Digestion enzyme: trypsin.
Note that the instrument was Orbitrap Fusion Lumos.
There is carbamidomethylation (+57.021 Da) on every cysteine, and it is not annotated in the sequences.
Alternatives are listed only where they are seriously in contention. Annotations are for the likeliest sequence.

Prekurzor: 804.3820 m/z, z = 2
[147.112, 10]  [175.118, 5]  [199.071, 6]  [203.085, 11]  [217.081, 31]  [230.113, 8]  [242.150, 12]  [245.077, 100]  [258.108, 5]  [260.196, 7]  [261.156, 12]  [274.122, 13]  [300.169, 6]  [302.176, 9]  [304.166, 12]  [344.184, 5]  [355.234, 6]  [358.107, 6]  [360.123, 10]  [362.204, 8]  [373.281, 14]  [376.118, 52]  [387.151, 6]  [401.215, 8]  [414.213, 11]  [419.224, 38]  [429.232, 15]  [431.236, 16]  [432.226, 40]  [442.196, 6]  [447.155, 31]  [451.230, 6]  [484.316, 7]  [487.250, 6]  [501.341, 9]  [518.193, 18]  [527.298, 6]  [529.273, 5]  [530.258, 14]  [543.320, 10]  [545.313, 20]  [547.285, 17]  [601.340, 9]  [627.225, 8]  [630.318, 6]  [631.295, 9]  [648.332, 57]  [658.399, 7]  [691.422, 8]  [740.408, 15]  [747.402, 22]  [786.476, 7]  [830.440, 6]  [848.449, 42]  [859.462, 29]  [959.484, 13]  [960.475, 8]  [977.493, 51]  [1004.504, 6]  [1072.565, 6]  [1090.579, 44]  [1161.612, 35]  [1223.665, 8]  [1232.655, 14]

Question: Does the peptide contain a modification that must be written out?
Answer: No modifications to list.

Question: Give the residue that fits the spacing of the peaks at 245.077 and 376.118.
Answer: The peaks are 131.041 apart, matching methionine (M) with residue mass 131.040.

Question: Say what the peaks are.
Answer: 147.112 is y1+ +K, 261.156 is y2+ +N, 362.204 is y3+ +T, 419.224 is y4+ +G, 547.285 is y5+ +Q, 648.332 is y6+ +T, 747.402 is y7+ +V, 848.449 is y8+ +T, 977.493 is y9+ +E, 1090.579 is y10+ +L, 1161.612 is y11+ +A, 1232.655 is y12+ +A, 245.077 is b2+ +DE, 376.118 is b3+ +M, 447.155 is b4+ +A, 518.193 is b5+ +A, 401.215 is y4-H2O+, 529.273 is y5-H2O+, 530.258 is y5-NH3+, 630.318 is y6-H2O+, 830.440 is y8-H2O+, 959.484 is y9-H2O+, 1072.565 is y10-H2O+, 358.107 is b3-H2O+, 217.081 is a2+, 203.085 is internal MA, 230.113 is internal TQ, 274.122 is internal MAA, 344.184 is internal LET

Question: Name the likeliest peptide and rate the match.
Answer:
- DEMAALETVTQGTNK - very high, 99%

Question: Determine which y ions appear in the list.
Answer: y1, y2, y3, y4, y5, y6, y7, y8, y9, y10, y11 and y12.